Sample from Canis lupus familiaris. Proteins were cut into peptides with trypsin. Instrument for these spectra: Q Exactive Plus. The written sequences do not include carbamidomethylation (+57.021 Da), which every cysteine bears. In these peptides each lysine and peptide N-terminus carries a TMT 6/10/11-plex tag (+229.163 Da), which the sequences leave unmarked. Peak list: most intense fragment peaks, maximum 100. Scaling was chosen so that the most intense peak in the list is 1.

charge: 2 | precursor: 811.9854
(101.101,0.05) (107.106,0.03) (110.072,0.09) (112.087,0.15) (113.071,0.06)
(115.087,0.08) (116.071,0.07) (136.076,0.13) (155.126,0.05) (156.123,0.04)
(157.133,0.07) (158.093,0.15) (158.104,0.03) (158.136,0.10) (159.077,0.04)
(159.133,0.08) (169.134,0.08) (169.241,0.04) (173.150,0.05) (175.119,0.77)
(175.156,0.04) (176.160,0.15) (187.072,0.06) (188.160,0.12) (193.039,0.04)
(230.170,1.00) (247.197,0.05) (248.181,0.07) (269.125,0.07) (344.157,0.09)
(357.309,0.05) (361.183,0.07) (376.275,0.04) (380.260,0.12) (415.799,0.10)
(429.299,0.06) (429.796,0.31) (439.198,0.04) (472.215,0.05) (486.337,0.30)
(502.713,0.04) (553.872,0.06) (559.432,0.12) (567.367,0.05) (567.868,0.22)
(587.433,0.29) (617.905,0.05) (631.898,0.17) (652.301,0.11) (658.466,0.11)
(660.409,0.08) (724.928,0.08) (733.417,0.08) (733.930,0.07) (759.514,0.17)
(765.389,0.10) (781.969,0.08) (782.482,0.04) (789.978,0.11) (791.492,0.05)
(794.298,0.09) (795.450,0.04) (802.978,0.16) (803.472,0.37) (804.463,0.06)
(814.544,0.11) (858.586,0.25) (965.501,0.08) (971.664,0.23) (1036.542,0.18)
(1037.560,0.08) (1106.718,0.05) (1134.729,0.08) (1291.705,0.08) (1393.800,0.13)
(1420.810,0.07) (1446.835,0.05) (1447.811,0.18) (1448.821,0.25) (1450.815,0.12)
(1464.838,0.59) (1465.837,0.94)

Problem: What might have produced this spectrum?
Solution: KATVLYQGER, 0.99

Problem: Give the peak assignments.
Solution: 112.09 [imm R-NH3], 136.08 [imm Y], 158.09 [y1-NH3], 175.12 [y1], 230.17 [whole tag], 344.16 [y3-NH3], 361.18 [y3], 472.22 [y4-NH3], 486.34 [b5^2], 559.43 [a1], 567.87 [b6^2], 587.43 [b1], 631.90 [b7^2], 652.30 [y5], 658.47 [b2], 660.41 [b8^2], 724.93 [b9^2], 759.51 [b3], 765.39 [y6], 802.98 [parent-H2O^2], 803.47 [parent-NH3^2], 858.59 [b4], 965.50 [y8], 971.66 [b5], 1036.54 [y9], 1134.73 [b6]

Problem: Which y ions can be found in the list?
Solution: y1, y3, y5, y6, y8 and y9.